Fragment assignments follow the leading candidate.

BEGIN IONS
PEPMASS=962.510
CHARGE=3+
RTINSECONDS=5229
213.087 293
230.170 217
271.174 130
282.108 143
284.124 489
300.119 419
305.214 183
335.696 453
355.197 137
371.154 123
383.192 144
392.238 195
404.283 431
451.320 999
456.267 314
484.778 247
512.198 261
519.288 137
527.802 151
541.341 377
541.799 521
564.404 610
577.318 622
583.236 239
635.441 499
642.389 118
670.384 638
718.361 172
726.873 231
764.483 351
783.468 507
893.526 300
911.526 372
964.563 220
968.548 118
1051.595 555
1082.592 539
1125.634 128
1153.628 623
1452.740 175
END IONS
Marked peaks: 451.320 -> y1, 564.404 -> y2, 635.441 -> y3, 764.483 -> y4, 893.526 -> y5, 964.563 -> y6, 1051.595 -> y7, 404.283 -> b1, 541.341 -> b2, 271.174 -> b2 2+, 670.384 -> b3, 335.696 -> b3 2+, 783.468 -> b4, 392.238 -> b4 2+, 911.526 -> b5, 456.267 -> b5 2+, 968.548 -> b6, 484.778 -> b6 2+, 1082.592 -> b7, 541.799 -> b7 2+, 1153.628 -> b8, 577.318 -> b8 2+, 1452.740 -> b11, 726.873 -> b11 2+, 718.361 -> b11-NH3 2+, 642.389 -> a3, 1125.634 -> a8, 213.087 -> int DP, 282.108 -> int PSD-H2O, 284.124 -> int PDA, 300.119 -> int PSD, 371.154 -> int APSD, 383.192 -> int PDAV, 512.198 -> int PSDPD, 583.236 -> int PSDPDA, 305.214 -> cleaved tag
Likeliest peptide: [TMTpro]-VHELQGNAPSDPDAVSAEEALK[TMTpro] (99%)
Formula: C112[13C]14H203N29[15N]4O43
Protein match: Elongator complex protein 1 (ELP1, O95163)
Position in protein: 858-879
Order taken from the database: P9-D11, P12-V15

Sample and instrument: The sample was prepared from Homo sapiens. Digestion protease: trypsin. Setup: Orbitrap Exploris 480, HCD.